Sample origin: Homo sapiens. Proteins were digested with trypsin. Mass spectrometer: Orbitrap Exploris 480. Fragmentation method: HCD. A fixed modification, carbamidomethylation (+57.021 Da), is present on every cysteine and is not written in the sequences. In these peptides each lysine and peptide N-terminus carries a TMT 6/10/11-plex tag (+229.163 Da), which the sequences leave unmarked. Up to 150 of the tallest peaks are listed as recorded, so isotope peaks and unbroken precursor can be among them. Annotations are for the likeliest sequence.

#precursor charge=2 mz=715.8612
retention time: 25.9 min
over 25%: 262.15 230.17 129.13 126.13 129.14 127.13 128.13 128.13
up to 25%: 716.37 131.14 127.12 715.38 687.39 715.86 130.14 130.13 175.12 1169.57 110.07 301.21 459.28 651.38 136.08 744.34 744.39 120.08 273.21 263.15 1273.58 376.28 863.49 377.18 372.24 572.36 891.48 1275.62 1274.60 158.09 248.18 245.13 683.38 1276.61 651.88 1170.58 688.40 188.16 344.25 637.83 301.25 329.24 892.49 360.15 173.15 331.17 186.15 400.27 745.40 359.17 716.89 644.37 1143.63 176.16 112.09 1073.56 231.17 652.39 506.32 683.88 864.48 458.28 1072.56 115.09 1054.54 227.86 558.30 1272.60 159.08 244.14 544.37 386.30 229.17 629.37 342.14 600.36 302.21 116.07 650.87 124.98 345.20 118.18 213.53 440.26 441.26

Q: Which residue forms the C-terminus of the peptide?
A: It is arginine (R).

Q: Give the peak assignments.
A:
ion	m/z
y1 +R	175.12
y2 +S	262.15
y3 +N[Deamidated]	377.18
b1 +A	301.21
b2 +A	372.24
b3 +S	459.28
b4 +L	572.36
b5 +D	687.39
b7 +GF	891.48
b8 +Y	1054.54
b9 +N[Deamidated]	1169.57
y1-NH3	158.09
y2-H2O	244.14
y2-NH3	245.13
y3-H2O	359.17
y3-NH3	360.15
a1	273.21
a2	344.25
a4	544.37
p(2+)	715.86
internal AS	159.08
imm(R-NH3)	112.09
imm(F)	120.08
imm(Y)	136.08
cleaved tag	230.17
reporter ion	126.13
reporter ion	127.12
reporter ion	127.13
reporter ion	128.13
reporter ion	128.13
reporter ion	129.13
reporter ion	129.14
reporter ion	130.13
reporter ion	130.14
reporter ion	131.14
cleaved tag 13C	231.17
y2 13C	263.15
b5 13C	688.40
b9 13C	1170.58

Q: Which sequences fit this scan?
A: AASLDGFYN[Deamidated]SR
Confidence: 99%

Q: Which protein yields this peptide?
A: Seizure protein 6 homolog (SEZ6, Q53EL9), residues 897 to 907.

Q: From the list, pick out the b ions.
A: b1, b2, b3, b4, b5, b7, b8 and b9.

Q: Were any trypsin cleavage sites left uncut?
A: It has none.

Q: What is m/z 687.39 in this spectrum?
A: m/z 687.39 is due to b5, that is, the first 5 residues (AASLD), charge 1+.